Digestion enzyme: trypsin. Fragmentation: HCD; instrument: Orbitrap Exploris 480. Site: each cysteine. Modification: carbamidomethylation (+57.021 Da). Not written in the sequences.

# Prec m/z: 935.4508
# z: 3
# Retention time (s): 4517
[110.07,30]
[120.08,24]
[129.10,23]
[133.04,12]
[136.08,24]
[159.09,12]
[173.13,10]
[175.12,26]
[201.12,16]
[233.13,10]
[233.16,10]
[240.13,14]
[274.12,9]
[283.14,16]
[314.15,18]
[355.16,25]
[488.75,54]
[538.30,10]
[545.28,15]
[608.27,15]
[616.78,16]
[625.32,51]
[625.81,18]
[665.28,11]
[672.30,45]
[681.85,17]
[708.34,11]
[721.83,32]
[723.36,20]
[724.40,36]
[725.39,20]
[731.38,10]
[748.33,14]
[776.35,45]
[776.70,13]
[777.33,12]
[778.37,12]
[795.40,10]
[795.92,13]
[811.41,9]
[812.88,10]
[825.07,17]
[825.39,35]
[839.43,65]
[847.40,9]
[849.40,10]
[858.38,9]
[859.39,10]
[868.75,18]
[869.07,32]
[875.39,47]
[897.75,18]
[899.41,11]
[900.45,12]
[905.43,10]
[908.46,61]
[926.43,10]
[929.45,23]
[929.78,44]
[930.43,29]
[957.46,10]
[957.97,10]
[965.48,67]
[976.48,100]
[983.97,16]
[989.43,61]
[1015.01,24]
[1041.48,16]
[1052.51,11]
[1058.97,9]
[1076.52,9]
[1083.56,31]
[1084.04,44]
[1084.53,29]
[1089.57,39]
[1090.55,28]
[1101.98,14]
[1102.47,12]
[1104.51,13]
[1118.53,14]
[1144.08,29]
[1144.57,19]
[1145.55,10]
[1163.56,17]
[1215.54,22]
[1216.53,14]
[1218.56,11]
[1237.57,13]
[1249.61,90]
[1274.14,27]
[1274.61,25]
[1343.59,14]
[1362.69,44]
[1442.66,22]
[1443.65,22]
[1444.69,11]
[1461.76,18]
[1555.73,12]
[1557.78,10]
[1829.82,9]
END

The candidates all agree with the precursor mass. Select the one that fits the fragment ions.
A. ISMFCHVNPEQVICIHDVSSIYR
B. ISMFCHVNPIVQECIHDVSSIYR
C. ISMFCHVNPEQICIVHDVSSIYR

A fits best.

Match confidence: 99%
Interpreted peaks:
* 175.12 = y1
* 538.30 = y4
* 724.40 = y6
* 839.43 = y7
* 976.48 = y8
* 488.75 = y8++
* 1089.57 = y9
* 545.28 = y9++
* 1249.61 = y10
* 1362.69 = y11
* 681.85 = y11++
* 1461.76 = y12
* 731.38 = y12++
* 795.40 = y13++
* 908.46 = y15++
* 965.48 = y16++
* 1015.01 = y17++
* 1083.56 = y18++
* 1163.56 = y19++
* 825.07 = y20+++
* 868.75 = y21+++
* 897.75 = y22+++
* 201.12 = b2
* 875.39 = b7
* 989.43 = b8
* 1215.54 = b10
* 608.27 = b10++
* 1343.59 = b11
* 672.30 = b11++
* 1442.66 = b12
* 721.83 = b12++
* 1555.73 = b13
* 778.37 = b13++
* 858.38 = b14++
* 616.78 = y10-NH3++
* 314.15 = b3-H2O
* 173.13 = a2
* 847.40 = a7
* 929.45 = p-H2O+++
* 929.78 = p-NH3+++
* 274.12 = internal IC
* 355.16 = internal PEQ
* 110.07 = immonium H
* 120.08 = immonium F
* 133.04 = immonium C(cam)
* 136.08 = immonium Y
* 1443.65 = b12 M+1